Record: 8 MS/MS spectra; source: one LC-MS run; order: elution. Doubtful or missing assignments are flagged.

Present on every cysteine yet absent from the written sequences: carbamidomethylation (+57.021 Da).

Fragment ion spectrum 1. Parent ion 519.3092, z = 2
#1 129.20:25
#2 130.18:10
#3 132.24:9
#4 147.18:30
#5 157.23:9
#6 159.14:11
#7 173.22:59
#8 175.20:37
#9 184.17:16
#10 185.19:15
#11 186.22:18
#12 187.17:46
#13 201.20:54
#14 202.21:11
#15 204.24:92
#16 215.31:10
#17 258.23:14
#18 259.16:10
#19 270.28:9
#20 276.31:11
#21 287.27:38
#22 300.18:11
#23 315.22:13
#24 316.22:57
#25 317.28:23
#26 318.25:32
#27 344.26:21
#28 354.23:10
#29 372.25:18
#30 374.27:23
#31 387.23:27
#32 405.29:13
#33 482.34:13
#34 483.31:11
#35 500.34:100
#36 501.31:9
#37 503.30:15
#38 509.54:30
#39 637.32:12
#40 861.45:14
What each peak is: none
Putative IDs: not identified

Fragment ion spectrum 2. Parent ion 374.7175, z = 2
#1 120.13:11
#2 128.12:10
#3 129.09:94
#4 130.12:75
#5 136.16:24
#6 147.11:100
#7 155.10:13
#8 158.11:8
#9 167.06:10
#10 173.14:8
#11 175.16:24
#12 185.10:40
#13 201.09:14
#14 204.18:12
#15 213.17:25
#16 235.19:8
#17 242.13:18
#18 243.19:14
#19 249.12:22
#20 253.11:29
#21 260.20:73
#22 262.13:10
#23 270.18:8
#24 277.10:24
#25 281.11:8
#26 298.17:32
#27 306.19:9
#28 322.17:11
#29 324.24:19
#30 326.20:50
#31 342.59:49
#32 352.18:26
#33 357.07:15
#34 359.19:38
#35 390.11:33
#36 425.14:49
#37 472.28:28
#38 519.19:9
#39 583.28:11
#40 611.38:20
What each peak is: none
Putative IDs: not identified

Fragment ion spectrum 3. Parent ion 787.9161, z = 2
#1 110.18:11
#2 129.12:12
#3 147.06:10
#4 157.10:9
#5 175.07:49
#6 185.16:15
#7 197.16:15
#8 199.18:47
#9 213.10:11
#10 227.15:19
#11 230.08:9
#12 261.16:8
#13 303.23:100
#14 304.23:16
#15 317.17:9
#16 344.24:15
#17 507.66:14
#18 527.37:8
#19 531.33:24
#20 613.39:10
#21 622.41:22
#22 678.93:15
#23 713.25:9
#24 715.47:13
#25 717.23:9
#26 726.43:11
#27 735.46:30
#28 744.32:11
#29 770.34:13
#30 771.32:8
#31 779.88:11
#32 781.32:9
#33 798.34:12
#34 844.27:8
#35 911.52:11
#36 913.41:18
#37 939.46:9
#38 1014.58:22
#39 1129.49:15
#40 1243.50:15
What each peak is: none
Putative IDs: unassigned

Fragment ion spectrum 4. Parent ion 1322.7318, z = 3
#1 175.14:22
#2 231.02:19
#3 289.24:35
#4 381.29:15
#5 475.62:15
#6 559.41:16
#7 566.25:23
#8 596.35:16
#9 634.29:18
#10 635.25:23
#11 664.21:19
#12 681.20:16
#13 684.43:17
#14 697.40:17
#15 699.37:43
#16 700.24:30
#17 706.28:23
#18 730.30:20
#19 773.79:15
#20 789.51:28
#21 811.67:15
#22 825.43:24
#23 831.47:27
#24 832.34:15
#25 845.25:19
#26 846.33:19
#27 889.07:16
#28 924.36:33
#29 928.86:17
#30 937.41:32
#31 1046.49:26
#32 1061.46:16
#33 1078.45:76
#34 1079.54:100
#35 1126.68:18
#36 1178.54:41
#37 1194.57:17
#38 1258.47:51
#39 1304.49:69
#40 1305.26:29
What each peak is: none
Putative IDs: unidentified

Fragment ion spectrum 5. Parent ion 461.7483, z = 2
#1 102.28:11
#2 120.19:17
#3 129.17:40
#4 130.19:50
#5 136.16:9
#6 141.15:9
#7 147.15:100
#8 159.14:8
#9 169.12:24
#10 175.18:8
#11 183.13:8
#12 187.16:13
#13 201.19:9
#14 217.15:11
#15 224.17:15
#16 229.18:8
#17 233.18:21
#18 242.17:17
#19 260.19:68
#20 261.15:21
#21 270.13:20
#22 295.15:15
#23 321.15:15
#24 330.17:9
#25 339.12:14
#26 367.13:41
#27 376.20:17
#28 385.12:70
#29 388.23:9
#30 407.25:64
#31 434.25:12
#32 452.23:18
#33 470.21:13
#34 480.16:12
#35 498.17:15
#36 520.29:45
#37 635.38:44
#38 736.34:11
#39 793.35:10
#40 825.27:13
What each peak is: 147.15: y1 +K; 260.19: y2 +L; 407.25: y3 +F; 520.29: y4 +L; 635.38: y5 +D; 736.34: y6 +T; 793.35: y7 +G; 187.16: b2 +EG; 129.17: y1-H2O; 242.17: y2-H2O; 169.12: b2-H2O; 270.13: b3-H2O; 385.12: b4-H2O; 498.17: b5-H2O; 159.14: a2; 120.19: immonium F
Putative IDs:
1) EGTDLFLK, probability 99%
Elemental formula: C42H67N9O14; Calculated mass: 921.4807 Da; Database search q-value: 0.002

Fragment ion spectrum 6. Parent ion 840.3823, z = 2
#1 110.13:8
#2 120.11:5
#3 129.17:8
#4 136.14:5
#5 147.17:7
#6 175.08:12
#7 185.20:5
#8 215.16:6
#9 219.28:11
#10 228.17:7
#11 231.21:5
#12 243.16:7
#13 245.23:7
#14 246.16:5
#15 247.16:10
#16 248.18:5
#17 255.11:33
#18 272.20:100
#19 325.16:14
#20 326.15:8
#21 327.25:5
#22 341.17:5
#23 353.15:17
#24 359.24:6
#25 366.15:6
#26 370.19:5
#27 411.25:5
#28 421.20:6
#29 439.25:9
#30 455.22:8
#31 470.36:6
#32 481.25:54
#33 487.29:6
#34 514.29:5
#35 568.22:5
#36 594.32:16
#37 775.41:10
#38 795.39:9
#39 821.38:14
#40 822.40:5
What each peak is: none
Putative IDs: unknown

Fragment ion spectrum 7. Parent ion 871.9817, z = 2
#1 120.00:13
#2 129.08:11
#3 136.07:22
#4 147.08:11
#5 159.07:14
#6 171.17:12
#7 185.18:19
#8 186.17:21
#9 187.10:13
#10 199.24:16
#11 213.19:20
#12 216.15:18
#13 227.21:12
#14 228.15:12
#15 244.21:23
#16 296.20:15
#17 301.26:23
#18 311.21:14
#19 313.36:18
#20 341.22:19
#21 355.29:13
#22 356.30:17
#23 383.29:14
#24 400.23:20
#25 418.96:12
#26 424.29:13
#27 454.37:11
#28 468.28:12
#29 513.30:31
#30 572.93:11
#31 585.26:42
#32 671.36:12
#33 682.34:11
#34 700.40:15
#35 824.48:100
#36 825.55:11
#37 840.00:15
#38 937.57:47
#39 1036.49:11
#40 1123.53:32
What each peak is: none
Putative IDs: no peptide assigned

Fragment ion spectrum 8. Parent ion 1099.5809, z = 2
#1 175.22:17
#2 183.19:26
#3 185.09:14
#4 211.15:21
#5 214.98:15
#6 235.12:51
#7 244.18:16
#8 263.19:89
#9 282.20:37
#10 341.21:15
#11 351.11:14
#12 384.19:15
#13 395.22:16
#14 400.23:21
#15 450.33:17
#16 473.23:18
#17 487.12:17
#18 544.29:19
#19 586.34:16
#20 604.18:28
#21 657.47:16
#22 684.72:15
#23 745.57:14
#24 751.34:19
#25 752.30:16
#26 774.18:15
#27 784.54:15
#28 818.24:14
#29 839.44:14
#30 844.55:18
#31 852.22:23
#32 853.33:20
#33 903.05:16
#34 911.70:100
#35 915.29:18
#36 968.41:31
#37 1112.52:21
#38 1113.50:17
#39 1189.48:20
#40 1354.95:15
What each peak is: none
Putative IDs: not identified

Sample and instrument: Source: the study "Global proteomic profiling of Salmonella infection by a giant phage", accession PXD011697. Derived from Salmonella phage SPN3US. Experimental condition: material: cells; medium: M9CA medium with glucose. For digestion, trypsin was used. Acquisition was done on Orbitrap Fusion Lumos. Fragments were measured at unit resolution, so match them within 0.5 m/z.